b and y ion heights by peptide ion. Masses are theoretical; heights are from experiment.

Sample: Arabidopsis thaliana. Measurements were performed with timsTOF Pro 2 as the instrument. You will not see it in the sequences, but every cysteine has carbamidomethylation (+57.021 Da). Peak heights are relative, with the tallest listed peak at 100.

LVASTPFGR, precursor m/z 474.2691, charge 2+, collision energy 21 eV
[284.197, 72] "b3"; [371.229, 96] "b4"; [476.262, 73] "y4"; [577.309, 50] "y5"; [664.341, 45] "y6"; [735.378, 100] "y7"; [834.447, 42] "y8"

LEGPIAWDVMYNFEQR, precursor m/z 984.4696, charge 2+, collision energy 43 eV
[510.292, 70] "b5"; [581.329, 8] "b6"; [693.331, 88] "y5"; [856.395, 100] "y6"; [981.504, 72] "b9"; [987.435, 78] "y7"; [1086.504, 50] "y8"; [1201.531, 75] "y9"
[1387.610, 11] "y10"; [1458.647, 75] "y11"

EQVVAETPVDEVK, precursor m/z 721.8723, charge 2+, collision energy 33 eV
[357.177, 64] "b3"; [490.251, 100] "y4"; [686.372, 57] "y6"; [757.373, 73] "b7"; [787.420, 94] "y7"; [916.462, 58] "y8"; [987.499, 79] "y9"; [1086.568, 9] "y10"
[1185.636, 25] "y11"

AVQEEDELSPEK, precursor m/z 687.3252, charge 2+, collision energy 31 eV
[276.155, 29] "y2"; [373.208, 40] "y3"; [428.214, 60] "b4"; [460.240, 67] "y4"; [573.324, 71] "y5"; [914.410, 100] "b8"; [946.436, 38] "y8"; [1001.442, 39] "b9"
[1075.479, 51] "y9"; [1203.538, 35] "y10"

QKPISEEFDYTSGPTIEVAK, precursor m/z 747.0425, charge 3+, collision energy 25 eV
[317.218, 50] "y3"; [660.393, 63] "y6"; [669.814, 100] "b11++"; [713.330, 19] "b12++"; [757.445, 50] "y7"; [814.467, 87] "y8"; [901.499, 67] "y9"; [991.983, 90] "y18++"
[1011.489, 75] "b18++"

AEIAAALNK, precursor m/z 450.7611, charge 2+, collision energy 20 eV
[261.156, 43] "y2"; [314.171, 32] "b3"; [445.277, 25] "y4"; [456.245, 53] "b5"; [516.314, 42] "y5"; [527.282, 33] "b6"; [587.351, 100] "y6"; [700.435, 86] "y7"
[829.478, 42] "y8"